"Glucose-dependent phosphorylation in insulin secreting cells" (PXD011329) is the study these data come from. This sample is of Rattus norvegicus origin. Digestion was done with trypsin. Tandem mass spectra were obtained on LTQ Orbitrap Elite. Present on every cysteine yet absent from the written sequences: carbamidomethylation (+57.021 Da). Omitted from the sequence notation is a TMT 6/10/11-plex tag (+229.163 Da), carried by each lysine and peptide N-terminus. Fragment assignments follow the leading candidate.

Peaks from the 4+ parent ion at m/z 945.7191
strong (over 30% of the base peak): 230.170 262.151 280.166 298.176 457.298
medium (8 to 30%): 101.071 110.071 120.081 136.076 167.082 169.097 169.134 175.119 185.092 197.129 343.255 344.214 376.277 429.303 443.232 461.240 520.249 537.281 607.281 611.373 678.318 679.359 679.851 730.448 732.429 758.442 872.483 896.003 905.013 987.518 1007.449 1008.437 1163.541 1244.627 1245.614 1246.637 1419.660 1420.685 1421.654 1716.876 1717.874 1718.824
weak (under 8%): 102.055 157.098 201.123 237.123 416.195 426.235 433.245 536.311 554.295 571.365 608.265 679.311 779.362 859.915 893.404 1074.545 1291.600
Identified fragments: 101.071 is imm Q, 120.081 is imm F, 136.076 is imm Y, 157.098 is internal GV, 167.082 is internal PS-H2O, 169.097 is internal AP, 169.134 is internal PV-CO, 175.119 is y1, 185.092 is internal PS, 197.129 is internal PV, 201.123 is internal IS, 230.170 is intact tag, 262.151 is y2, 280.166 is internal PVT-H2O, 298.176 is internal PVT, 344.214 is b1, 416.195 is internal PGFN, 426.235 is internal PSIGA, 429.303 is a2, 457.298 is b2, 461.240 is internal PVTY, 520.249 is y5, 554.295 is internal PSIGAQ, 607.281 is y6, 611.373 is b4, 678.318 is y7, 730.448 is a5, 758.442 is b5, 779.362 is y8, 859.915 is y35++++, 872.483 is b6, 893.404 is y9, 987.518 is b7, 1007.449 is y10, 1074.545 is b8, 1163.541 is y12, 1245.614 is b10, 1291.600 is y13, 1419.660 is y15, 1718.824 is y35++
Likeliest peptide: NIPGFNN(+0.98)SGNISSAPVTYPSIGAQGVNNTASGSNSR - medium, 80%; NIPGFNNSGNISSAPVTYPSIGAQGVNNTASGSNSR via the M+1 peak - very low, 10%
Source protein: ATP-dependent RNA helicase DDX42 (Ddx42, A0A8I5ZLP6)
Position in protein: 817-852
Protein's organism: Rattus norvegicus